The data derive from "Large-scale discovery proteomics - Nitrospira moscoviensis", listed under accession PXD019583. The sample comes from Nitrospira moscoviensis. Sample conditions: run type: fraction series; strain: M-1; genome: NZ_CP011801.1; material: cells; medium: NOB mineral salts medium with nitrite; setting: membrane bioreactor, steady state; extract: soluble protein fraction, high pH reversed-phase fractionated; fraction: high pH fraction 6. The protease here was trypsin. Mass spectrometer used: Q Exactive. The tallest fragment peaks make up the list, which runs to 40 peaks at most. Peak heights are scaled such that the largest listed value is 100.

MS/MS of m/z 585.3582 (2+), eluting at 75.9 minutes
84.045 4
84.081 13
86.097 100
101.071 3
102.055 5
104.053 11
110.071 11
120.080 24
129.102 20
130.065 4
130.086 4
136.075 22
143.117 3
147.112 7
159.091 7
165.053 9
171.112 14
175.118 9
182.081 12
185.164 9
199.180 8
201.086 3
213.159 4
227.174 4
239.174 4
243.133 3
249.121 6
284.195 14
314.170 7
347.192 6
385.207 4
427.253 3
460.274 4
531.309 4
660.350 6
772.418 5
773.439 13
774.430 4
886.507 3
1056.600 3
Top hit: IGLILEAIAEK
Posterior probability: 99%
Runners-up: none
Chemical formula: C54H96N12O16; Precursor error: -4.2 ppm; Protein's organism: Nitrospira moscoviensis
Assigned peaks: E-H2O immonium at 84.045 | K-NH3 immonium at 84.081 | L/I immonium at 86.097 | E immonium at 102.055 | y1-H2O at 129.102 | y1-NH3 at 130.086 | a2 at 143.117 | y1 at 147.112 | b2 at 171.112 | int LI-CO at 199.180 | int EA at 201.086 | int LI at 227.174 | int LE at 243.133 | b3 at 284.195 | int LEA at 314.170 | y3 at 347.192 | int EAIA at 385.207 | int ILEA at 427.253 | y4 at 460.274 | y5 at 531.309 | y6 at 660.350 | y7 at 773.439 | y8 at 886.507